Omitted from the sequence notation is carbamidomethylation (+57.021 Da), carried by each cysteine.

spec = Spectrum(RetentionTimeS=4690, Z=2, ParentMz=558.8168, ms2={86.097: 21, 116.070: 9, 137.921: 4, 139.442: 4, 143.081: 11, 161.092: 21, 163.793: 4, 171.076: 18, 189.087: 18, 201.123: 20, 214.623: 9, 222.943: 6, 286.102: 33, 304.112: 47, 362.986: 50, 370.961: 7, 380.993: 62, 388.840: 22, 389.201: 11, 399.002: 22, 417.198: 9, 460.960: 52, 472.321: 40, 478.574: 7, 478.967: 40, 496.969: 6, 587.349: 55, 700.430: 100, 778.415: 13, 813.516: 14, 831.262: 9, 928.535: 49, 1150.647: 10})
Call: STDIIDAILR (prob. 99%)
Mods: none
Molecular formula: C48H85N13O17
Theoretical neutral mass: 1115.6186 Da
Mass error: +0.4 ppm
Explained intensity: 54%
Measured neutral mass: 1115.619 Da
Order not fixed by the main ion series: S1-T2, A7-R10
Peak assignments: 86.097 (immonium L/I), 161.092 (a2), 171.076 (b2-H2O), 189.087 (b2), 286.102 (b3-H2O), 304.112 (b3), 389.201 (a4), 417.198 (b4), 472.321 (y4), 587.349 (y5), 700.430 (y6), 813.516 (y7), 928.535 (y8)

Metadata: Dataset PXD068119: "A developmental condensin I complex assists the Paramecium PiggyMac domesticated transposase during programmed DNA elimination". Sample source (organism): Paramecium tetraurelia. Digestion of the proteins employed trypsin. The experiment used timsTOF Pro 2 as its mass spectrometer.